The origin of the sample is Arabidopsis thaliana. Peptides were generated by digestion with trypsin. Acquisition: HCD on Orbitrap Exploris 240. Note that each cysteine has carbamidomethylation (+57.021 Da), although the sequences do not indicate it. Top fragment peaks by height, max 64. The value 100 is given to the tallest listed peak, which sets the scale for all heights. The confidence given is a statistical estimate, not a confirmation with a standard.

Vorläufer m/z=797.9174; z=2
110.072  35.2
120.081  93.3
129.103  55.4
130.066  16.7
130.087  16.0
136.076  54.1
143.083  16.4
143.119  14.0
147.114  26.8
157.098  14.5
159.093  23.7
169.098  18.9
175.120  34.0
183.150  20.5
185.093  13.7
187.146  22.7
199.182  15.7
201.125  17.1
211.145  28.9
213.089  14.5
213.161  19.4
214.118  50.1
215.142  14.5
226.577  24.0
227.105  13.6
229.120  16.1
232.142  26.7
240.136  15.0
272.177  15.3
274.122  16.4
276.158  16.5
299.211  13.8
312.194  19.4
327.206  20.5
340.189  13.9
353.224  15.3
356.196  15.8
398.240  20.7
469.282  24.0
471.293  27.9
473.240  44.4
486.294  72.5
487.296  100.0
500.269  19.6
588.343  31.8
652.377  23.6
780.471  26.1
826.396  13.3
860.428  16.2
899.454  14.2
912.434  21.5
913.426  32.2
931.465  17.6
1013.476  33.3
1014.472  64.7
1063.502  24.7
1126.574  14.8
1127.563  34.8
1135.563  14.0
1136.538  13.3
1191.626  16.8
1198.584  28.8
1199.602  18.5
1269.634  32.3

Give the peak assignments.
[(175.12, "y(1)"), (232.14, "y(2)"), (912.43, "y(9)"), (1013.48, "y(10)"), (1126.57, "y(11)"), (143.08, "b(2)"), (214.12, "b(3)"), (327.21, "b(4)"), (398.24, "b(5)"), (469.28, "b(6)"), (299.21, "a(4)"), (120.08, "imm(F)")]

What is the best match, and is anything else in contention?
AAALAALTSAFNSSSGR
Match probability: 99%

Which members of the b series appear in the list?
b2, b3, b4, b5 and b6.

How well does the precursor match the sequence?
Calculated m/z 797.9128 implies an error of +5.7 ppm.

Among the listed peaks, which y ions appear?
y1, y2, y9, y10 and y11.

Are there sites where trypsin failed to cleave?
Missed sites: 0.